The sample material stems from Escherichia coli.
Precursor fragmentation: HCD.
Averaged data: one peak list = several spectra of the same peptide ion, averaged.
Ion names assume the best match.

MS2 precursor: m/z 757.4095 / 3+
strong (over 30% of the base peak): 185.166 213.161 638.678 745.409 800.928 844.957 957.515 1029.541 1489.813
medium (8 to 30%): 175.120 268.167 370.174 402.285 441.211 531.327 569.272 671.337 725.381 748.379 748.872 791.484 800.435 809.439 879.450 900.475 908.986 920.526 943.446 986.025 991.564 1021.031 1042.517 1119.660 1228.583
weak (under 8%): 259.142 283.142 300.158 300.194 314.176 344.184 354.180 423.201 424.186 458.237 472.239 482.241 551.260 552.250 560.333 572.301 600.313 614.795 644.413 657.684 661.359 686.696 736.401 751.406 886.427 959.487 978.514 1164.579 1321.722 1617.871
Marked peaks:
  175.120 y1
  185.166 a2
  213.161 b2
  283.142 int(GPQ)
  300.194 b3
  354.180 int(GPQA)
  370.174 int(SGPQ)
  402.285 y3
  531.327 y4
  560.333 y9++
  644.413 y5
  657.684 y18+++
  661.359 y11++
  686.696 y19+++
  736.401 y13-H2O++
  745.409 y13++
  751.406 p-H2O+++
  791.484 y6
  800.435 y14-H2O++
  800.928 y14-NH3++
  809.439 y14++
  844.957 y15++
  900.475 y16-NH3++
  908.986 y16++
  920.526 y7
  957.515 y17++
  986.025 y18++
  991.564 y8
  1021.031 y19-NH3++
  1029.541 y19++
  1119.660 y9
  1321.722 y11
  1489.813 y13
  1617.871 y14
Top candidate: VLSGPQAQPASDKAEFIEKVR
Probability: 99%
Share of listed intensity explained: 72%
Bond coverage: 16 of 20
Order not fixed by the main ion series: V1-L2, P9-A10, S11-D12, K19-V20